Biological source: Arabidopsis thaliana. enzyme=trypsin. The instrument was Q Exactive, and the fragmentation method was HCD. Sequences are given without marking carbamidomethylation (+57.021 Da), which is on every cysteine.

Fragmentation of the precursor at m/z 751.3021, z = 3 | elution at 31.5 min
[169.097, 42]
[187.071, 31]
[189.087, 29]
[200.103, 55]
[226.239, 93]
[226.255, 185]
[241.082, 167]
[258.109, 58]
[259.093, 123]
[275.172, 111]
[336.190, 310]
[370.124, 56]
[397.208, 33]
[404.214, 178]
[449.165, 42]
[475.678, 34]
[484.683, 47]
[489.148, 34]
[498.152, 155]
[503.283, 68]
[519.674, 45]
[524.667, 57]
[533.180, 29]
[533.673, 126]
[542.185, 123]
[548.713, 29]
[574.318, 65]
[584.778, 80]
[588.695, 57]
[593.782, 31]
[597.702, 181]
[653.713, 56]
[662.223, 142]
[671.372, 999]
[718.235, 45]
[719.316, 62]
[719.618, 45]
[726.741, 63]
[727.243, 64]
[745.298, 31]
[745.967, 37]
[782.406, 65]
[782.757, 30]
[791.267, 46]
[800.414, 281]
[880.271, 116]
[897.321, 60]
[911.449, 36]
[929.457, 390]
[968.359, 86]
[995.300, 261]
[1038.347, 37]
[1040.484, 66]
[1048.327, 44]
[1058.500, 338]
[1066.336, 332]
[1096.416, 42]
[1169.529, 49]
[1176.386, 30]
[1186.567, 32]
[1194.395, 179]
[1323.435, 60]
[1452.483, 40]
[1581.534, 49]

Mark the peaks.
m/z 275.172: y3 +GAK
m/z 404.214: y4 +E
m/z 503.283: y5 +V
m/z 574.318: y6 +A
m/z 671.372: y7 +P
m/z 336.190: y7^2
m/z 800.414: y8 +E
m/z 929.457: y9 +E
m/z 1058.500: y10 +E
m/z 1186.567: y11 +Q
m/z 593.782: y11^2
m/z 189.087: b2 +ST
m/z 880.271: b7
m/z 995.300: b8 +D
m/z 498.152: b8^2
m/z 1066.336: b9 +A
m/z 533.673: b9^2
m/z 1194.395: b10 +Q
m/z 597.702: b10^2
m/z 1323.435: b11 +E
m/z 662.223: b11^2
m/z 1452.483: b12 +E
m/z 726.741: b12^2
m/z 1581.534: b13 +E
m/z 791.267: b13^2
m/z 782.406: y8-H2O
m/z 911.449: y9-H2O
m/z 1040.484: y10-H2O
m/z 1169.529: y11-NH3
m/z 584.778: y11-H2O^2
m/z 897.321: b8-H3PO4
m/z 449.165: b8-H3PO4^2
m/z 489.148: b8-H2O^2
m/z 968.359: b9-H3PO4
m/z 1048.327: b9-H2O
m/z 484.683: b9-H3PO4^2
m/z 524.667: b9-H2O^2
m/z 1096.416: b10-H3PO4
m/z 1176.386: b10-H2O
m/z 548.713: b10-H3PO4^2
m/z 588.695: b10-H2O^2
m/z 653.713: b11-NH3^2
m/z 718.235: b12-NH3^2
m/z 782.757: b13-NH3^2
m/z 1038.347: a9
m/z 745.298: precursor-H2O^3
m/z 169.097: PA internal
m/z 187.071: DA internal
m/z 200.103: AQ internal
m/z 241.082: EE-H2O internal
m/z 258.109: QE internal
m/z 259.093: EE internal
m/z 397.208: EPAV internal
m/z 727.243: b12^2 isotope

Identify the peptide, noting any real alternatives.
1. STEHS(+79.97)EEDAQEEEPAVEGAK (prob. 90%)

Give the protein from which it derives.
Eukaryotic translation initiation factor 4B3 (EIF4B3, Q9SZP8), residues 383 to 402 (other genes whose proteins hold it: 1).

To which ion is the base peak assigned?
mz=671.372; ion=y7; description=the last 7 residues (PAVEGAK), charge 1+

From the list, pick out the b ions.
b2, b7, b8, b9, b10, b11, b12 and b13.

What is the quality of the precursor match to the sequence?
Error in ppm: +1.9 (calculated m/z 751.3007).